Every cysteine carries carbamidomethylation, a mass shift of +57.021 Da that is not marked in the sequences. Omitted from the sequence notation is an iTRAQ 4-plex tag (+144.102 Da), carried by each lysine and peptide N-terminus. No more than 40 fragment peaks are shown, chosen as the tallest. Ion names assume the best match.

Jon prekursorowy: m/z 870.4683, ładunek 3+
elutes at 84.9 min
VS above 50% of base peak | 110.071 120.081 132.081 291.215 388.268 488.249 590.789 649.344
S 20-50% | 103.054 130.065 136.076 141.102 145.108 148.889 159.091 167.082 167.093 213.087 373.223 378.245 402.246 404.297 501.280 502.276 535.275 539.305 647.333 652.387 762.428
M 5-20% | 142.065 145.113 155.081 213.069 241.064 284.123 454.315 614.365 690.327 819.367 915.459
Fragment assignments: y1 at 291.215 | y3 at 502.276 | y4 at 649.344 | y5 at 762.428 | b2 at 373.223 | b3 at 501.280 | b4 at 614.365 | b7 at 915.459 | b9++ at 590.789 | b10++ at 647.333 | Imm-H at 110.071 | Imm-F at 120.081
Top candidate: IDQLEGDHQLIQEALIFD[Dehydrated]NK, probability 0.85
Modified residues: dehydration on D18; Molecular formula: C111[13C]6H185N29[15N]2O36; Calculated monoisotopic mass: 2608.3741 Da; Matched intensity: 39%; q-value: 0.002; Protein: Alpha-actinin-1 (ACTN1, P12814); Organism: Homo sapiens; Stretches of unproven order: I1-D2, E5-D7, H8-Q9, I11-L15, D18-N19

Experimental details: The sample was prepared from Homo sapiens. The sample: material: brain vessel tissue; groups in itraq mix: control and three intracranial aneurysm subgroups (pooled). The peptides result from digestion with trypsin. Tandem mass spectra were obtained on LTQ Orbitrap by means of HCD fragmentation.